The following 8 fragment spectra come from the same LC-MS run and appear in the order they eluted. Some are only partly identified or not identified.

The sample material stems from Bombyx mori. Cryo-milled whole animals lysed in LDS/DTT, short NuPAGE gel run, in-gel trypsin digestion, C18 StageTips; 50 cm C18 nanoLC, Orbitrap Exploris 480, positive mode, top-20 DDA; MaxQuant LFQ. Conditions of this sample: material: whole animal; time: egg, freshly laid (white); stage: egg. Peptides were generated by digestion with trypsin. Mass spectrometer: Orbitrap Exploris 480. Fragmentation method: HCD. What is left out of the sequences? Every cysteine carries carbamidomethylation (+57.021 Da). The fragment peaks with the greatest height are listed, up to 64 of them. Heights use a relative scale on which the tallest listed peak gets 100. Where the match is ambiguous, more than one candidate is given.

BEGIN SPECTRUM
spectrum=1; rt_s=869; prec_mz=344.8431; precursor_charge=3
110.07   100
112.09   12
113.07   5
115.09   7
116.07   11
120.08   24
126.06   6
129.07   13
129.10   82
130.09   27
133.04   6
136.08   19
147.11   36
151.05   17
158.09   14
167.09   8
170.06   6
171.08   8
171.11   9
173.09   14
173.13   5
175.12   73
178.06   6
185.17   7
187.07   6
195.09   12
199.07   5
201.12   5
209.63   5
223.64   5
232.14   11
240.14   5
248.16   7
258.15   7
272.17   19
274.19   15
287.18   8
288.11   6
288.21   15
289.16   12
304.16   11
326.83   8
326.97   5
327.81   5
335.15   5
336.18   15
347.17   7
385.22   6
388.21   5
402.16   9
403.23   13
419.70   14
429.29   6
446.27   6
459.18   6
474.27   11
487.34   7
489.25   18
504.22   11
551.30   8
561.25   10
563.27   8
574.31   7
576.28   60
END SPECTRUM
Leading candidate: unidentified

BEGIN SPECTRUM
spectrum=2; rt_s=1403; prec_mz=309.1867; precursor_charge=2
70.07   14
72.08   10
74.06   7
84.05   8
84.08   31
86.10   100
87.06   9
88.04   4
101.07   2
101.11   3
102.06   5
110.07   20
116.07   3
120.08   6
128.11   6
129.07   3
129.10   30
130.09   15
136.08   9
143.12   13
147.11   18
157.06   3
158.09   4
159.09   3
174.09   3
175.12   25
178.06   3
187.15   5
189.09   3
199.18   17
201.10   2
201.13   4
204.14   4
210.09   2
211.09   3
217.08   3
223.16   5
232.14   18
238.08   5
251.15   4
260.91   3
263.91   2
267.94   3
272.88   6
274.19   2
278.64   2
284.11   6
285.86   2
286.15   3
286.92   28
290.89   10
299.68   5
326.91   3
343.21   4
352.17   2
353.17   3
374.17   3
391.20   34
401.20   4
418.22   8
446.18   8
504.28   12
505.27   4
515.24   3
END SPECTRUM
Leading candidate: no confident match

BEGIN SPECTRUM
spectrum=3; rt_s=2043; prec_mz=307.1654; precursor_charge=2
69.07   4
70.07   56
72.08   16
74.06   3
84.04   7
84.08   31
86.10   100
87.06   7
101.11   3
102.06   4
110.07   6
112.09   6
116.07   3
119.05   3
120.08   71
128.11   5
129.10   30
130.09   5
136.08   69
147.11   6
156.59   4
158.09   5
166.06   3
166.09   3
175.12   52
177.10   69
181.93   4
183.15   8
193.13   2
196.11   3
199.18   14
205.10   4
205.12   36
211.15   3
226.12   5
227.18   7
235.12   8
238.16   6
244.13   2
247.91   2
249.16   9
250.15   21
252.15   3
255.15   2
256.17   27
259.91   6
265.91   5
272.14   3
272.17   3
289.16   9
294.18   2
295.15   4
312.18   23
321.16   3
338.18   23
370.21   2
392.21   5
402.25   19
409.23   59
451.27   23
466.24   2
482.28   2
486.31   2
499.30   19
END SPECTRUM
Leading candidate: no peptide assigned

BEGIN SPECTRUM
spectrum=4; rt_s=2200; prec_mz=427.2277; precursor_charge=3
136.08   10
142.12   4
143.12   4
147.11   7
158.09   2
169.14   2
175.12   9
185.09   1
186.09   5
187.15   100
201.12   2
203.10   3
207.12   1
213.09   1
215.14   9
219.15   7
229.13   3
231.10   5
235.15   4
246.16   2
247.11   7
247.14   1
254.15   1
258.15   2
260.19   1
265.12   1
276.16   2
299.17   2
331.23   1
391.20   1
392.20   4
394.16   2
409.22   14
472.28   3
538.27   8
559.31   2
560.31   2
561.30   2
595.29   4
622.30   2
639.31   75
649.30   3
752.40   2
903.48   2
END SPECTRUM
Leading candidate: unassigned

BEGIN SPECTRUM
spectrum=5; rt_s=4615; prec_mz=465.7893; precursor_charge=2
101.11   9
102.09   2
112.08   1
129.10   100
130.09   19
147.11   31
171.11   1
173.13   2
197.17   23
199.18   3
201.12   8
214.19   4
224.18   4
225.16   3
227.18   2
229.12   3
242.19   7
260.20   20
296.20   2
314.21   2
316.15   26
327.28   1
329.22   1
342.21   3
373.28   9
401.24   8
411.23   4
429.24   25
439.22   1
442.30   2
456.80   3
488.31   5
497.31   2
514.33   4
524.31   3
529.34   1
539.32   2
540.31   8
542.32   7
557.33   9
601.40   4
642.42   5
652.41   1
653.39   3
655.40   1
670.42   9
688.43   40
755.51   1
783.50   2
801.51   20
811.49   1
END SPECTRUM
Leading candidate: none found
Several fragments fit a peptide of similar m/z: KISLDILK/2 at m/z 465.31, with 147.11 -> y1, 242.19 -> b2, 260.20 -> y2, 329.22 -> b3, 373.28 -> y3, 442.30 -> b4, 557.33 -> b5, 688.43 -> y6, 783.50 -> b7, 801.51 -> y7

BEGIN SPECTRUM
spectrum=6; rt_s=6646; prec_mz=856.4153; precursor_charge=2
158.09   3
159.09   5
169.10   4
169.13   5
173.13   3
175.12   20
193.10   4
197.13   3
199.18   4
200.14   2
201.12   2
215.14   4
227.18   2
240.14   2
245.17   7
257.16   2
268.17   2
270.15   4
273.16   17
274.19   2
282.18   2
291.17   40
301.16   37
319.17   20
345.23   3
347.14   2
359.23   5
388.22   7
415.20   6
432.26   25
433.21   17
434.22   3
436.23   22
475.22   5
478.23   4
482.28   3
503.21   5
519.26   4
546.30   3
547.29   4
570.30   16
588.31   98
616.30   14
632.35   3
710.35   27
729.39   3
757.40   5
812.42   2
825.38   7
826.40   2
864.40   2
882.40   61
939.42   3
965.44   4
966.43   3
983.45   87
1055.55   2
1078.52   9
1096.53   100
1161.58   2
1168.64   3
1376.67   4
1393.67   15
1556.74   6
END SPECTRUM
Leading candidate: no reliable match

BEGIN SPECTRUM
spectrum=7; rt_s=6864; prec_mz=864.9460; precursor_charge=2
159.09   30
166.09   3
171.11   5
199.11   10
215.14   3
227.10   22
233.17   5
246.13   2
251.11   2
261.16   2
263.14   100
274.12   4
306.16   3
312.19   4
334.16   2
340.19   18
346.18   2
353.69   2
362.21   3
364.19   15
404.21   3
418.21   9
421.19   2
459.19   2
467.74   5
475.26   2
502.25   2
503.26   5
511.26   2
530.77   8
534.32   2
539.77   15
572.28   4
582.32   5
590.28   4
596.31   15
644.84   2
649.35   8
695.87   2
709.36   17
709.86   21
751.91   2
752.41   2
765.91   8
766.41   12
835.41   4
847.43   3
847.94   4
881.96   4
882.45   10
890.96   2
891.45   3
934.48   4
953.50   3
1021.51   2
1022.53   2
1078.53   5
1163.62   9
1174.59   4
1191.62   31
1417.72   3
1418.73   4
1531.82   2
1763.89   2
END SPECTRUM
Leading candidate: unidentified

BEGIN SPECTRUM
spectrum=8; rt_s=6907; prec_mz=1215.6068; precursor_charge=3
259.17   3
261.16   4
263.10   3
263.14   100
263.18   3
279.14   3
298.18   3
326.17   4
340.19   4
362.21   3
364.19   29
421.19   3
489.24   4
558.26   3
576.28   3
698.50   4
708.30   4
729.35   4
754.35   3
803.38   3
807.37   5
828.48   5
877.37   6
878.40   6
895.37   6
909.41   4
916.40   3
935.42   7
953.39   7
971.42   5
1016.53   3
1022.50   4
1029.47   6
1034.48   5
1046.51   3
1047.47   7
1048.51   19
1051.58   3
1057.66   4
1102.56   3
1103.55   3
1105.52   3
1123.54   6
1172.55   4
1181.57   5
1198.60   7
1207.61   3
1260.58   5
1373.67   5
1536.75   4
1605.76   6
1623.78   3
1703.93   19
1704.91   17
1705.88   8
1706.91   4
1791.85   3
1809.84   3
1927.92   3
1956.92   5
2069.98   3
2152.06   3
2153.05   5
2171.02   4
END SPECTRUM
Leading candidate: not identified